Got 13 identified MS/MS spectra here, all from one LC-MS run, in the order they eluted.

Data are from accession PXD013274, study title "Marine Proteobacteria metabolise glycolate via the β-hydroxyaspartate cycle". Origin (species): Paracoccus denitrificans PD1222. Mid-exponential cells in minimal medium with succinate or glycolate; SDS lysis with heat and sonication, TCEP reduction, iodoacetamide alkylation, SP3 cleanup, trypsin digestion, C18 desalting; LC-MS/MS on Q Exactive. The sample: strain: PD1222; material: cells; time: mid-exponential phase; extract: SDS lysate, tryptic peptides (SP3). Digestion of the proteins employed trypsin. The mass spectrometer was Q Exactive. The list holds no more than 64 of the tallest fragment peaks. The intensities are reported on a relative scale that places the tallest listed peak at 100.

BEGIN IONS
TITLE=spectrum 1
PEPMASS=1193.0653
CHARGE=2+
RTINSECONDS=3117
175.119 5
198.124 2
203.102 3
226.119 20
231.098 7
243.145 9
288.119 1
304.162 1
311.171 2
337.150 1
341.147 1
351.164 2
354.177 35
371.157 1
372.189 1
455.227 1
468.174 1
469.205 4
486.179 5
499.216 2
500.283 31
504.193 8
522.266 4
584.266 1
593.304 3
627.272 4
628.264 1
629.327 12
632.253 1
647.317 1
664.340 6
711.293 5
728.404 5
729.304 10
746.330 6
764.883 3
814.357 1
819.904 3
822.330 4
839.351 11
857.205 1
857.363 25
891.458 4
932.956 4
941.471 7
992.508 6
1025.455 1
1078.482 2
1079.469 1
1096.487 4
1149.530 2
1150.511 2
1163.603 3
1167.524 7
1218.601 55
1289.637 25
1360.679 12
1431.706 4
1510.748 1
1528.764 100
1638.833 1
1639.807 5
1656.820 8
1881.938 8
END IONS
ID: TEGTDPQQPAAAPETYVEPVER (confident)
Mods: none
Explained intensity: 89%
Cleavages seen: 15 of 21
Peak assignments: [(175.119, "y1"), (304.162, "y2"), (500.283, "y4"), (629.327, "y5"), (891.458, "y7"), (992.508, "y8"), (1218.601, "y10"), (1289.637, "y11"), (1360.679, "y12"), (1431.706, "y13"), (1528.764, "y14"), (764.883, "y14++"), (1656.820, "y15"), (1881.938, "y17"), (941.471, "y17++"), (231.098, "b2"), (288.119, "b3"), (504.193, "b5"), (729.304, "b7"), (857.363, "b8"), (1025.455, "b10"), (1096.487, "b11"), (1167.524, "b12"), (1510.748, "y14-H2O"), (1639.807, "y15-NH3"), (819.904, "y15-H2O++"), (932.956, "y17-NH3++"), (371.157, "b4-H2O"), (486.179, "b5-H2O"), (711.293, "b7-H2O"), (839.351, "b8-H2O"), (1078.482, "b11-H2O"), (1079.469, "b11-NH3"), (1149.530, "b12-H2O"), (1150.511, "b12-NH3"), (203.102, "a2"), (198.124, "int(PQ-CO)"), (226.119, "int(PQ)"), (311.171, "int(PAAA)"), (341.147, "int(DPQ)"), (354.177, "int(PQQ)"), (469.205, "int(DPQQ)"), (522.266, "int(PQQPA)"), (593.304, "int(PQQPAA)")]

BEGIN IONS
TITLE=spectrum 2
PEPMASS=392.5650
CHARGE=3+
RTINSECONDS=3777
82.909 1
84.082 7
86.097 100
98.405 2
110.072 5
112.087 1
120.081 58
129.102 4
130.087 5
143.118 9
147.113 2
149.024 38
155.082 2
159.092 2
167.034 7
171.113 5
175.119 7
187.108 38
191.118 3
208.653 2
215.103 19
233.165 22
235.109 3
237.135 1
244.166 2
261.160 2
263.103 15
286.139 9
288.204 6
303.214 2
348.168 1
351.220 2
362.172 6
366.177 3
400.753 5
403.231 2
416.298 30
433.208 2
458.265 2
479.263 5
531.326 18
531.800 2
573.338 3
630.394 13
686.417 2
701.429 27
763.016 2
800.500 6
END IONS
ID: LFDVAVDIRK (confident)
Mods: none
Explained intensity: 82%
Cleavages seen: 9 of 9
Peak assignments: [(147.113, "y1"), (303.214, "y2"), (416.298, "y3"), (208.653, "y3++"), (531.326, "y4"), (630.394, "y5"), (701.429, "y6"), (351.220, "y6++"), (800.500, "y7"), (400.753, "y7++"), (458.265, "y8++"), (531.800, "y9++"), (261.160, "b2"), (129.102, "y1-H2O"), (130.087, "y1-NH3"), (233.165, "a2"), (143.118, "int(VA-CO)"), (171.113, "int(VA)"), (187.108, "int(DV-CO)"), (215.103, "int(DV)"), (235.109, "int(FD-CO)"), (263.103, "int(FD)"), (286.139, "int(DVA)"), (362.172, "int(FDV)"), (433.208, "int(FDVA)"), (84.082, "imm(K-NH3)"), (86.097, "imm(L/I)"), (112.087, "imm(R-NH3)"), (120.081, "imm(F)")]

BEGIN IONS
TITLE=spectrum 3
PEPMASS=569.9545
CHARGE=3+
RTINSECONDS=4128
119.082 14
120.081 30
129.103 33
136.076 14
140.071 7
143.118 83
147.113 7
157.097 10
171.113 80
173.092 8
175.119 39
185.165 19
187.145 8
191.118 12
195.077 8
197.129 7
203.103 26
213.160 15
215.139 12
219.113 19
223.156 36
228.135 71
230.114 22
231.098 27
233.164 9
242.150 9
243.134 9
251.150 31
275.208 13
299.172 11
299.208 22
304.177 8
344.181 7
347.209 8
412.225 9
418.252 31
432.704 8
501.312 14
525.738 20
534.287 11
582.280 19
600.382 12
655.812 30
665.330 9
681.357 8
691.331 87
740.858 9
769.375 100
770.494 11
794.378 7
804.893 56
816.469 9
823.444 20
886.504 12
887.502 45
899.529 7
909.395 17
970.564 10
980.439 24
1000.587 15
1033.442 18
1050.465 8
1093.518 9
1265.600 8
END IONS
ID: VAGVAFIGEEMADSRR (confident)
Mods: none
Explained intensity: 56%
Cleavages seen: 10 of 15
Peak assignments: [(175.119, "y1"), (418.252, "y3"), (432.704, "y7++"), (1050.465, "y9"), (525.738, "y9++"), (582.280, "y10++"), (655.812, "y11++"), (691.331, "y12++"), (740.858, "y13++"), (769.375, "y14++"), (804.893, "y15++"), (171.113, "b2"), (228.135, "b3"), (1033.442, "y9-NH3"), (143.118, "a2"), (129.103, "int(GV-CO)"), (157.097, "int(GV)"), (191.118, "int(AF-CO)"), (219.113, "int(AF)"), (299.172, "int(AGVA)"), (120.081, "imm(F)")]
Probably mixed in: VAAEGLVGVAVR [z=2] - b3 242.150, y5 501.312, y6 600.382, y8 770.494, y9 899.529, y10 970.564

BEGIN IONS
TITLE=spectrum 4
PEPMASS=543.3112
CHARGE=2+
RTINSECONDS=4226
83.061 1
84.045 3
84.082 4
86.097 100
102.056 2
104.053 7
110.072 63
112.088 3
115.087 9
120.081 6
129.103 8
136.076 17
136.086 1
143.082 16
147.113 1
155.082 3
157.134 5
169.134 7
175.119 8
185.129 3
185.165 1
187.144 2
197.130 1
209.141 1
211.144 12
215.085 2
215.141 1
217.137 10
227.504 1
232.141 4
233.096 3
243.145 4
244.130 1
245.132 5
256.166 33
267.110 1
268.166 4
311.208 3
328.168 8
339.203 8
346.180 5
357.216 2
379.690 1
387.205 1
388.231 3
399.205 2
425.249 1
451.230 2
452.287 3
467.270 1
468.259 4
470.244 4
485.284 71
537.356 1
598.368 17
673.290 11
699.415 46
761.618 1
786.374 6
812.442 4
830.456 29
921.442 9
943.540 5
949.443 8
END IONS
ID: AALMTLPGVGR (confident)
Mods: none
Explained intensity: 71%
Cleavages seen: 8 of 10
Peak assignments: [(175.119, "y1"), (232.141, "y2"), (388.231, "y4"), (485.284, "y5"), (243.145, "y5++"), (598.368, "y6"), (699.415, "y7"), (830.456, "y8"), (943.540, "y9"), (143.082, "b2"), (256.166, "b3"), (387.205, "b4"), (468.259, "y5-NH3"), (812.442, "y8-H2O"), (470.244, "b5-H2O"), (115.087, "a2"), (155.082, "int(PG)"), (157.134, "int(AL-CO)"), (185.129, "int(AL)"), (187.144, "int(TL-CO)"), (197.130, "int(TL-H2O)"), (211.144, "int(LP)"), (215.085, "int(MT-H2O)"), (215.141, "int(TL)"), (217.137, "int(LM-CO)"), (233.096, "int(MT)"), (245.132, "int(LM)"), (268.166, "int(LPG)"), (328.168, "int(LMT-H2O)"), (346.180, "int(LMT)"), (86.097, "imm(L/I)"), (104.053, "imm(M)"), (112.088, "imm(R-NH3)")]

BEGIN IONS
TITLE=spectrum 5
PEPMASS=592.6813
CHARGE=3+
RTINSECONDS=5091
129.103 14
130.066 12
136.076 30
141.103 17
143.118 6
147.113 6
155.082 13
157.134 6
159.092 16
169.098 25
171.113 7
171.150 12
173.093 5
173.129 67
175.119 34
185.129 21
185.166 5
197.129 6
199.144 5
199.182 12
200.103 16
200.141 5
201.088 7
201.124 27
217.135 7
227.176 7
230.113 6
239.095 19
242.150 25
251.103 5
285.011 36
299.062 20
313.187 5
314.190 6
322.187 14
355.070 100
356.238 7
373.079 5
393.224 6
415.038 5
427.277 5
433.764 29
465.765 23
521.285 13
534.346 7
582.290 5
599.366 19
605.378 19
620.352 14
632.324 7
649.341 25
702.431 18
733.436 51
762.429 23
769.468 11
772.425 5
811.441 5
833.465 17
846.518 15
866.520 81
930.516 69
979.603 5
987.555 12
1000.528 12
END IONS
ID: ILAHVAQIPALQQAFR (confident)
Mods: none
Explained intensity: 30%
Cleavages seen: 12 of 15
Peak assignments: [(175.119, "y1"), (322.187, "y2"), (393.224, "y3"), (521.285, "y4"), (649.341, "y5"), (762.429, "y6"), (833.465, "y7"), (930.516, "y8"), (465.765, "y8++"), (227.176, "b2"), (534.346, "b5"), (605.378, "b6"), (733.436, "b7"), (846.518, "b8"), (632.324, "y5-NH3"), (199.182, "a2"), (313.187, "int(AQI)")]

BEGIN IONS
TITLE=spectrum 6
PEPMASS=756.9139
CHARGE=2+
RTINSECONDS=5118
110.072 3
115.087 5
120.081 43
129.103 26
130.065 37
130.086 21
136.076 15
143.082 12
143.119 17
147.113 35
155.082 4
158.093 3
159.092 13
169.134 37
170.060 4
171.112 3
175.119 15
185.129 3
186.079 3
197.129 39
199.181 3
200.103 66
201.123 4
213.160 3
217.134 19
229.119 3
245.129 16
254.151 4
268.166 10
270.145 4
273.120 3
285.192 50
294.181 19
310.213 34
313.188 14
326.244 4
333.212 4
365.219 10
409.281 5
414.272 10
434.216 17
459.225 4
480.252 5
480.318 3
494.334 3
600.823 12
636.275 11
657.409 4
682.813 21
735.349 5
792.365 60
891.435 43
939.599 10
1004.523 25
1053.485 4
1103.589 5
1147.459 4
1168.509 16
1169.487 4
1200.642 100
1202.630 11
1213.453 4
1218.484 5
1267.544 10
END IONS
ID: AAGLPVIVGVSDAGMR (confident)
Mods: none
Explained intensity: 49%
Cleavages seen: 11 of 15
Peak assignments: [(175.119, "y1"), (434.216, "y4"), (636.275, "y6"), (735.349, "y7"), (792.365, "y8"), (891.435, "y9"), (1004.523, "y10"), (1103.589, "y11"), (1200.642, "y12"), (600.823, "y12++"), (143.082, "b2"), (200.103, "b3"), (313.188, "b4"), (158.093, "y1-NH3"), (115.087, "a2"), (285.192, "a4"), (268.166, "int(GLP)"), (310.213, "int(LPV)"), (409.281, "int(PVIV)")]

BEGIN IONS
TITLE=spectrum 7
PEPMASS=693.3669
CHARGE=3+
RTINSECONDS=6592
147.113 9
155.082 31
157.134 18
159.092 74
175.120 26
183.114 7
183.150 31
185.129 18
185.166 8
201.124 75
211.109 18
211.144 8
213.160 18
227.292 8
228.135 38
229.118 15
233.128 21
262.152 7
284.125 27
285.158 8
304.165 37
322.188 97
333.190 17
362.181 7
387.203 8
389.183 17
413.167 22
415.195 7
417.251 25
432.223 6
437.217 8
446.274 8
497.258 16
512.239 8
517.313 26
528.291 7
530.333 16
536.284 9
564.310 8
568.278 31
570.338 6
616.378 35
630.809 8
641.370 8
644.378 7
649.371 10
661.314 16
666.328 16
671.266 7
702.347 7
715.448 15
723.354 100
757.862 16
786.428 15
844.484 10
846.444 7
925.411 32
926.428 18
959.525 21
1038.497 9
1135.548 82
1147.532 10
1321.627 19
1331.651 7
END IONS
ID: VQGFVLIWPISDPEGQHR (confident)
Mods: none
Explained intensity: 47%
Cleavages seen: 11 of 17
Peak assignments: [(175.120, "y1"), (497.258, "y4"), (723.354, "y6"), (362.181, "y6++"), (925.411, "y8"), (1038.497, "y9"), (1135.548, "y10"), (568.278, "y10++"), (1321.627, "y11"), (661.314, "y11++"), (228.135, "b2"), (285.158, "b3"), (432.223, "b4"), (644.378, "b6"), (211.109, "b2-NH3"), (415.195, "b4-NH3"), (616.378, "a6"), (284.125, "int(PEG)"), (304.165, "int(GFV)"), (417.251, "int(GFVL)"), (159.092, "imm(W)")]
Probably mixed in: DLGPYQAAIDDMHLVDFR [z=3] - b2 229.118, y2 322.188, y3 437.217, y4 536.284, y5 649.371, y6 786.428, y11 1331.651

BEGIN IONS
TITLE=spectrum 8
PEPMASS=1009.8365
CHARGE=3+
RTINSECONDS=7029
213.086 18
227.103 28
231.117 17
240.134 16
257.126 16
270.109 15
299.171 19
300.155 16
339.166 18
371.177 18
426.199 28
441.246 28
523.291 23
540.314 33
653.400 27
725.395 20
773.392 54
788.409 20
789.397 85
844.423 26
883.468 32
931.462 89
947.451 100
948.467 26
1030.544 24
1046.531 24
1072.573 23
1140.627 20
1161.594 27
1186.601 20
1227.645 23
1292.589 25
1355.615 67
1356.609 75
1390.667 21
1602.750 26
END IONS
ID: ALNAAVIAGVMQATNPDVNM(+15.99)VSAPVMAAER (probable)
Mods: oxidation on M20
Explained intensity: 38%
Cleavages seen: 11 of 29
Peak assignments: [(773.392, "y7"), (844.423, "y8"), (931.462, "y9"), (1030.544, "y10"), (1390.667, "y13"), (1602.750, "y15"), (948.467, "y28+++"), (299.171, "b3"), (441.246, "b5"), (540.314, "b6"), (653.400, "b7"), (523.291, "b6-NH3"), (257.126, "int(NAA)"), (426.199, "int(NPDV)")]

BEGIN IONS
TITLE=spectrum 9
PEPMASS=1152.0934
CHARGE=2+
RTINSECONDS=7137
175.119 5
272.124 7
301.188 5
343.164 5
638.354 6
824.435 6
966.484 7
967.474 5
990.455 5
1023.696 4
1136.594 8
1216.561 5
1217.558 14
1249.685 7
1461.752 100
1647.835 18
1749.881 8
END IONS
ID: LVAEAATWPDIAVGGASYGWLR (probable)
Mods: none
Explained intensity: 78%
Cleavages seen: 6 of 21
Peak assignments: [(175.119, "y1"), (966.484, "y9"), (1136.594, "y11"), (1249.685, "y12"), (1461.752, "y14"), (1647.835, "y15"), (638.354, "b7-H2O"), (824.435, "b8-H2O"), (272.124, "int(AEA)"), (343.164, "int(AEAA)")]

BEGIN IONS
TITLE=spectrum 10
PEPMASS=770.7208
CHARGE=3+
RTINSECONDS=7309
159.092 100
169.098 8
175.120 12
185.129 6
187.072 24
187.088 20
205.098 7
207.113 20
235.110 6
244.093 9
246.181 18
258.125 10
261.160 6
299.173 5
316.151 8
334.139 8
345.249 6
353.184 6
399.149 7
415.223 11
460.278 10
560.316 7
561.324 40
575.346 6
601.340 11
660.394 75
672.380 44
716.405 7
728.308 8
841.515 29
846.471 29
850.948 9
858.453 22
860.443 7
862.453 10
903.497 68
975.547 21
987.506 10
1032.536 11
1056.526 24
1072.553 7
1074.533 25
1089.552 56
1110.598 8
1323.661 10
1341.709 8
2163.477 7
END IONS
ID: KVEMLAWESFGEGWVTDVVK (confident)
Mods: none
Explained intensity: 77%
Cleavages seen: 14 of 19
Peak assignments: [(246.181, "y2"), (345.249, "y3"), (460.278, "y4"), (561.324, "y5"), (660.394, "y6"), (846.471, "y7"), (903.497, "y8"), (1032.536, "y9"), (1089.552, "y10"), (1323.661, "y12"), (601.340, "b5"), (672.380, "b6"), (858.453, "b7"), (987.506, "b8"), (1074.533, "b9"), (415.223, "y7-NH3++"), (1056.526, "b9-H2O"), (185.129, "int(LA)"), (187.072, "int(GE)"), (205.098, "int(FG)"), (207.113, "int(SF-CO)"), (235.110, "int(SF)"), (244.093, "int(GEG)"), (258.125, "int(AW)"), (316.151, "int(VTD)"), (334.139, "int(FGE)"), (159.092, "imm(W)")]

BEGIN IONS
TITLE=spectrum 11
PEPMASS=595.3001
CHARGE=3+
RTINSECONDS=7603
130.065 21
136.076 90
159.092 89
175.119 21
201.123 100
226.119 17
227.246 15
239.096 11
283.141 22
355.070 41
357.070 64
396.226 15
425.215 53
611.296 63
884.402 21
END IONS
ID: DIPQGLLYSWWSYR (probable)
Mods: none
Explained intensity: 76%
Cleavages seen: 4 of 13
Peak assignments: [(175.119, "y1"), (425.215, "y3"), (611.296, "y4"), (884.402, "y6"), (201.123, "a2"), (226.119, "int(PQ)"), (283.141, "int(PQG)"), (396.226, "int(IPQG)"), (136.076, "imm(Y)"), (159.092, "imm(W)")]

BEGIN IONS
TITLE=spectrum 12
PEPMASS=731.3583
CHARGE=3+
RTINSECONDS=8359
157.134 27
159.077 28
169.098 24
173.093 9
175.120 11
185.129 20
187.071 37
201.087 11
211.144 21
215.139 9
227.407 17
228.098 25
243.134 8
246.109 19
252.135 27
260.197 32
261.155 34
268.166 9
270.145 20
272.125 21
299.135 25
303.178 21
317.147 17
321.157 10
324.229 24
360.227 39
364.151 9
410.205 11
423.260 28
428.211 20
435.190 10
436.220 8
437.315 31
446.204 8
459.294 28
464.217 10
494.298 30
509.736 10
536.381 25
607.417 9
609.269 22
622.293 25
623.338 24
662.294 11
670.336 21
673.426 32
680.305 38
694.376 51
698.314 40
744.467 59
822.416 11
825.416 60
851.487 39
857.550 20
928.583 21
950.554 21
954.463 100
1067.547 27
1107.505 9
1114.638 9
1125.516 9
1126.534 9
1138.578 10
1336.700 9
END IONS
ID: TGSAFYAPATSAIEMAEAYLK (confident)
Mods: none
Explained intensity: 57%
Cleavages seen: 14 of 20
Peak assignments: [(260.197, "y2"), (423.260, "y3"), (494.298, "y4"), (623.338, "y5"), (694.376, "y6"), (825.416, "y7"), (954.463, "y8"), (1067.547, "y9"), (1138.578, "y10"), (159.077, "b2"), (246.109, "b3"), (317.147, "b4"), (464.217, "b5"), (698.314, "b7"), (1125.516, "b12"), (228.098, "b3-H2O"), (299.135, "b4-H2O"), (446.204, "b5-H2O"), (609.269, "b6-H2O"), (680.305, "b7-H2O"), (1107.505, "b12-H2O"), (436.220, "a5"), (157.134, "int(AI-CO)"), (169.098, "int(AP)"), (173.093, "int(AT)"), (185.129, "int(AI)"), (201.087, "int(AE)"), (215.139, "int(IE-CO)"), (243.134, "int(IE)"), (252.135, "int(PAT-H2O)"), (270.145, "int(PAT)"), (272.125, "int(AEA)"), (364.151, "int(EAY)"), (428.211, "int(PATSA)"), (435.190, "int(AEAY)")]

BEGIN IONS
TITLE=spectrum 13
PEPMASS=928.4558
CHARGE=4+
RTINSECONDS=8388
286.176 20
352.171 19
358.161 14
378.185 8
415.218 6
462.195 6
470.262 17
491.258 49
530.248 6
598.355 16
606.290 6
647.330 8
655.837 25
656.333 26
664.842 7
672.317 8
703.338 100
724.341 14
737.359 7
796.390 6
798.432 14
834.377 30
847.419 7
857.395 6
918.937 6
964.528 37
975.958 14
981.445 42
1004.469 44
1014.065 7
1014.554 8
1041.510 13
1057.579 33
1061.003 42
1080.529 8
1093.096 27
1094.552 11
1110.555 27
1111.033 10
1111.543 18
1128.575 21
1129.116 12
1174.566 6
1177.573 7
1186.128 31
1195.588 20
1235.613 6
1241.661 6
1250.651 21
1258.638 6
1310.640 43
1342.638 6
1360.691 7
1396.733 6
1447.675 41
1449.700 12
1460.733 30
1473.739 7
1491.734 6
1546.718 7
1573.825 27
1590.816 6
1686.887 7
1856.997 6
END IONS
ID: VMFSPGHTLASISYVIGDAAFVHDTLFMPDSGTAR (confident)
Mods: none
Explained intensity: 58%
Cleavages seen: 18 of 34
Peak assignments: [(491.258, "y5"), (606.290, "y6"), (703.338, "y7"), (352.171, "y7++"), (834.377, "y8"), (981.445, "y9"), (1195.588, "y11"), (1447.675, "y13"), (724.341, "y13++"), (1546.718, "y14"), (847.419, "y15++"), (975.958, "y18++"), (1004.469, "y19++"), (1061.003, "y20++"), (1110.555, "y21++"), (1235.613, "y23++"), (378.185, "b3"), (857.395, "b8"), (1041.510, "b10"), (664.842, "b13++"), (1491.734, "b14"), (1590.816, "b15"), (1258.638, "b24++"), (1177.573, "y11-H2O"), (1310.640, "b13-H2O"), (655.837, "b13-H2O++"), (1473.739, "b14-H2O"), (737.359, "b14-H2O++"), (286.176, "int(TLA)"), (656.333, "b13-H2O++ M+1")]